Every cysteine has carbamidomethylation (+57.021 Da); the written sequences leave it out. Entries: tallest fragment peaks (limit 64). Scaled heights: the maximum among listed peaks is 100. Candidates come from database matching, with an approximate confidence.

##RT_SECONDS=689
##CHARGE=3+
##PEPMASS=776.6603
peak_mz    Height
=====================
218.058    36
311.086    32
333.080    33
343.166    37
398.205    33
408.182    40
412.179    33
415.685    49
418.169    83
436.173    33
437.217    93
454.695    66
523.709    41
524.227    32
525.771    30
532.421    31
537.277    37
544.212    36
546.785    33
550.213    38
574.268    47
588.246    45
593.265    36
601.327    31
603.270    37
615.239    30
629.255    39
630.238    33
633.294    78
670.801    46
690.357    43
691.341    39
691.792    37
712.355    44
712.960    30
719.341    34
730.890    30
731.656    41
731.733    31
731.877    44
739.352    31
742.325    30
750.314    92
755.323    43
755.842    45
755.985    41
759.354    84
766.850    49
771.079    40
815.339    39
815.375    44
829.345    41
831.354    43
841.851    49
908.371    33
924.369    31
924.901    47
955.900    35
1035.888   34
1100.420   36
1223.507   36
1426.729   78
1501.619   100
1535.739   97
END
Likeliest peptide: KECPNAECGAGTFM[+15.9949]ANHFDR (very likely)
Error: +3.1 ppm
Intensity explained: 26%
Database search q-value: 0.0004
Observed mass: 2326.959 Da
Order not shown by the fragments: E2-C3, P4-E7, C8-G9, A10-M14, A15-N16, F18-R20
Fragment assignments: 437.217: y3, 750.314: y13²⁺, 759.354: y6, 418.169: b3, 841.851: y15-NH3²⁺, 574.268: y4, 755.323: p-CH4SO³⁺, 523.709: b9²⁺, 829.345: b7, 629.255: b12-H2O²⁺, 550.213: b10-H2O²⁺, 1100.420: y19²⁺, 955.900: y17²⁺, 742.325: y6-NH3

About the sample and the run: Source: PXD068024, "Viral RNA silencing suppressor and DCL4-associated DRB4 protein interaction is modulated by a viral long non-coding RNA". Sample species: Nicotiana benthamiana. Recorded for this sample: material: leaf; treatment: TurboID-EYFP-p14 (bait); extract: streptavidin enrichment of biotinylated proteins; dose: 200 µM biotin; time: 40 h post-infiltration plus 6 h biotin; method: timsTOF Pro 2, DDA. Digestion of the proteins employed trypsin.